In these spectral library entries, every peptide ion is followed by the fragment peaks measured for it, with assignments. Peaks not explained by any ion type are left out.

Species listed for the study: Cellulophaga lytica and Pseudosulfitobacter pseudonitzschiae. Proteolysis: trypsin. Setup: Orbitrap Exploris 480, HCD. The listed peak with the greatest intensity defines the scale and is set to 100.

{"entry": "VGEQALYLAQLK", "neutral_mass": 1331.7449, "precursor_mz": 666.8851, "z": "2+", "mz": [101.071, 102.055, 129.102, 130.086, 136.076, 147.113, 157.097, 159.077, 185.129, 187.071, 200.103, 240.098, 249.160, 258.109, 258.145, 260.197, 277.156, 286.140, 311.134, 313.187, 315.130, 329.146, 348.193, 370.247, 371.232, 386.165, 388.257, 390.240, 397.171, 414.199, 457.244, 459.293, 461.279, 467.227, 468.209, 476.251, 485.236, 572.382, 598.321, 735.441, 743.377, 761.379, 848.525, 919.563, 1030.592, 1047.621, 1176.669, 1216.651, 1233.684], "h": [16.2, 16.3, 32.9, 6.1, 14.5, 19.3, 23.5, 5.0, 3.6, 21.9, 10.5, 12.1, 3.6, 12.1, 5.9, 15.8, 7.0, 19.8, 10.2, 13.7, 26.0, 3.8, 7.3, 6.6, 8.8, 18.8, 18.3, 4.4, 3.7, 12.4, 3.7, 44.9, 7.1, 4.3, 5.6, 9.2, 11.8, 43.3, 7.3, 100.0, 3.9, 3.8, 80.4, 80.2, 15.8, 25.6, 5.3, 7.3, 26.3], "ion": ["imm Q", "imm E", "a2", "y1-NH3", "imm Y", "y1", "b2", "GE-CO internal", "AL internal", "GE internal", "QA internal", "EQ-H2O internal", "LY-CO internal", "EQ internal", "a3", "y2", "LY internal", "b3", "EQA-H2O internal", "QAL internal", "GEQ internal", "EQA internal", "ALY internal", "y3-H2O", "y3-NH3", "GEQA internal", "y3", "LYL internal", "b4-NH3", "b4", "a5", "y4", "ALYL internal", "b5-H2O", "b5-NH3", "QALY internal", "b5", "y5", "b6", "y6", "b7-H2O", "b7", "y7", "y8", "y9-NH3", "y9", "y10", "y11-NH3", "y11"]}
P(correct): 0.90